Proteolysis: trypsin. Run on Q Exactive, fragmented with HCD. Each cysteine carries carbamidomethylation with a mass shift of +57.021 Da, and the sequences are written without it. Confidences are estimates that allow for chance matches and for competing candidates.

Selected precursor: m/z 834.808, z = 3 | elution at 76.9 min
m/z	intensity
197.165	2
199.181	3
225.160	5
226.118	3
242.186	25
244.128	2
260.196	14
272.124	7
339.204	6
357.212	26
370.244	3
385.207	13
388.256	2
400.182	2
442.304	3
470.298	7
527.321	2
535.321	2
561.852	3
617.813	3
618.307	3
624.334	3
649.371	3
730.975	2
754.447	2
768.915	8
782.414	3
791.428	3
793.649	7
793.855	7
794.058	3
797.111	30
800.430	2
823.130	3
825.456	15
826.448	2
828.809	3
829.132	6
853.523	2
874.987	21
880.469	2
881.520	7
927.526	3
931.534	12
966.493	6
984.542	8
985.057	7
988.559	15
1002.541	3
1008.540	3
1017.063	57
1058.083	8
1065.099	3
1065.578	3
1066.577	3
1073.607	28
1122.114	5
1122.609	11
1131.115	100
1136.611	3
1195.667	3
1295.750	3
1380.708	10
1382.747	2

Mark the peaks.
260.196 = y2 +IK, 388.256 = y3 +Q, 535.321 = y4 +F, 649.371 = y5 +N, 966.493 = y8 +STE, 1136.611 = y10 +GL, 1380.708 = y12 +PF, 768.915 = y13²⁺ +R, 825.456 = y14²⁺ +L, 874.987 = y15²⁺ +V, 931.534 = y16²⁺ +L, 988.559 = y17²⁺ +N, 1017.063 = y18²⁺ +G, 1073.607 = y19²⁺ +L, 1131.115 = y20²⁺ +D, 797.111 = y21³⁺ +K, 242.186 = b2 +LK, 357.212 = b3 +D, 470.298 = b4 +L, 527.321 = b5 +G, 754.447 = b7 +NL, 853.523 = b8 +V, 561.852 = b10²⁺ +LR, 927.526 = b17²⁺, 984.542 = b18²⁺ +N, 1058.083 = b19²⁺ +F, 1122.114 = b20²⁺ +Q, 370.244 = y3-H2O, 1008.540 = y18-NH3²⁺, 1065.099 = y19-NH3²⁺, 1122.609 = y20-NH3²⁺, 225.160 = b2-NH3, 339.204 = b3-H2O, 624.334 = b6-NH3, 442.304 = a4, 828.809 = parent-H2O³⁺, 829.132 = parent-NH3³⁺, 244.128 = KD internal, 400.182 = DLGN internal

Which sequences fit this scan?
- LKDLGNLVLRPFGLSTENFQIK (confidence 0.99)